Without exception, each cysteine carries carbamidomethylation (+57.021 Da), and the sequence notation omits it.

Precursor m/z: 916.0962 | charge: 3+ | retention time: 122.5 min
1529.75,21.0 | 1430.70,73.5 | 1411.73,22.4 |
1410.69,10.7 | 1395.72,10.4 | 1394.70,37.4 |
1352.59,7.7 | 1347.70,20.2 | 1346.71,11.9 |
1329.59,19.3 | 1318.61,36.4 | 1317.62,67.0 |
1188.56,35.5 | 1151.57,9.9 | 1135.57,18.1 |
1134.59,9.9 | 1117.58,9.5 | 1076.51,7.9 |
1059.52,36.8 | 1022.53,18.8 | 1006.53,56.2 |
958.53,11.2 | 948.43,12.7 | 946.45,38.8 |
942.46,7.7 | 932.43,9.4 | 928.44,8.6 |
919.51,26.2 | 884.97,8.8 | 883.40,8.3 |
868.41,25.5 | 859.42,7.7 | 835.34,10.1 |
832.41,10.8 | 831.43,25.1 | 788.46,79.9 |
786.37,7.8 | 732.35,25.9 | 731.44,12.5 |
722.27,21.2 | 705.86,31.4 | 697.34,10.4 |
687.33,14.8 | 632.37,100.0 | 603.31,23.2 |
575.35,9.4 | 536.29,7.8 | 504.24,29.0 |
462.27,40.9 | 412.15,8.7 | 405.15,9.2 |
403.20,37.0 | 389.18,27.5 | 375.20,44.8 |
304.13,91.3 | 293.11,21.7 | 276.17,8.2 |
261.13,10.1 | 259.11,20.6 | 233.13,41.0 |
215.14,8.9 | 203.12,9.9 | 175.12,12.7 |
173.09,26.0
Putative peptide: YEEQGDLIQM(ox)EPYQSMGVGISVTR - confident
Modifications: oxidation on M10
Mass error: +1.5 ppm
Intensity explained: 34%
Bonds covered: 16 of 23
Protein match: Uncharacterized protein (Bd2005, Q6MLK3)
Protein positions: 271-294
Measured neutral mass: 2745.267 Da
Order not shown by the fragments: Y1-E2, E3-D6, M10-E11, P12-Y13, S21-V22
Assignments: 175.12 y1, 276.17 y2, 293.11 b2, 389.18 int. IQM(ox), 405.15 int. QM(ox)E, 462.27 y4, 575.35 y5, 632.37 y6, 722.27 b6, 731.44 y7, 788.46 y8, 835.34 b7, 919.51 y9, 948.43 b8, 1006.53 y10, 1076.51 b9, 1117.58 y11-NH3, 1134.59 y11, 1352.59 b11, 1394.70 y13
Probably mixed in: TAMVIEELDVEVENNK, charge 2, m/z 916.95; its peaks: 173.09 b2, 304.13 b3, 375.20 y3, 504.24 y4, 603.31 y5, 732.35 y6, 946.45 y8, 1317.62 y11, 1430.70 y12

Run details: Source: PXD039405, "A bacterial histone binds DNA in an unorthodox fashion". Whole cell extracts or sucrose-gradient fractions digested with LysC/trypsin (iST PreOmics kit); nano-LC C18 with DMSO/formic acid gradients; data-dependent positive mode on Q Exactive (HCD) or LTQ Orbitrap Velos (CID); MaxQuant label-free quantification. Protease: trypsin. Ion dissociation was performed by HCD.